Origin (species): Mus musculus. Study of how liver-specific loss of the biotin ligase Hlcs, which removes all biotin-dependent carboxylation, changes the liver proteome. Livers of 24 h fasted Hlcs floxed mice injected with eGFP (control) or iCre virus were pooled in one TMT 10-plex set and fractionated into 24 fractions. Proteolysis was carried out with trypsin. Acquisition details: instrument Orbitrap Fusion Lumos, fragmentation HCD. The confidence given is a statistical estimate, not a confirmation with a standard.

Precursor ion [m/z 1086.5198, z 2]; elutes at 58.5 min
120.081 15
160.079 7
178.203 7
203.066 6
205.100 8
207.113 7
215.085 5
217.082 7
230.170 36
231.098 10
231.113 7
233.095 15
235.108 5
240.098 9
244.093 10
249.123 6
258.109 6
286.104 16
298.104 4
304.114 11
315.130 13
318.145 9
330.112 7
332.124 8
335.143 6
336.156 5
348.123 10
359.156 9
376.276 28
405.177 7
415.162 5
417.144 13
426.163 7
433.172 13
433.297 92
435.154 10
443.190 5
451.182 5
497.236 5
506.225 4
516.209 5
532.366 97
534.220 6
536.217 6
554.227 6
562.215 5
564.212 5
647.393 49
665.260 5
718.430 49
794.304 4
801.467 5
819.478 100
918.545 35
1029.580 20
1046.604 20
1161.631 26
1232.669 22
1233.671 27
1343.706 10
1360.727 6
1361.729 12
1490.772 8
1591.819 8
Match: MTDSFTEQADQVTADVGK(tmt) - 0.99
PTMs: a TMT 6/10/11-plex tag on K18; Theoretical neutral mass: 2171.0255 Da; Cleavages seen: 14 of 17; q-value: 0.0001; Organism: Mus musculus; Measured neutral mass: 2171.025 Da
Annotation: 819.478 (y6), 532.366 (y3), 433.297 (y2), 647.393 (y4), 718.430 (y5), 230.170 (whole tag), 918.545 (y7), 376.276 (y1), 1233.671 (y10 iso1), 1161.631 (y9), 1232.669 (y10), 1046.604 (y8), 1029.580 (y8-17), 286.104 (int TDS-18), 233.095 (b2), 120.081 (imm(F)), 417.144 (b4-18), 315.130 (int QAD), 304.114 (int TDS), 435.154 (b4), 348.123 (b3), 231.098 (int TE), 1343.706 (y11-17), 244.093 (int DQ), 318.145 (int SFT-18), 359.156 (int TEQ), 240.098 (int EQ-18), 205.100 (a2), 330.112 (b3-18), 207.113 (int SF-28), 231.113 (int FT-18), 217.082 (int TD), 1360.727 (y11), 249.123 (int FT), 203.066 (int DS), 258.109 (int EQ), 665.260 (b6-18), 215.085 (b2-18), 451.182 (int TDSF), 443.190 (int QADQ), 235.108 (int SF), 564.212 (b5-18), 336.156 (int SFT), 801.467 (y6-18), 506.225 (int FTEQ), 794.304 (b7-18)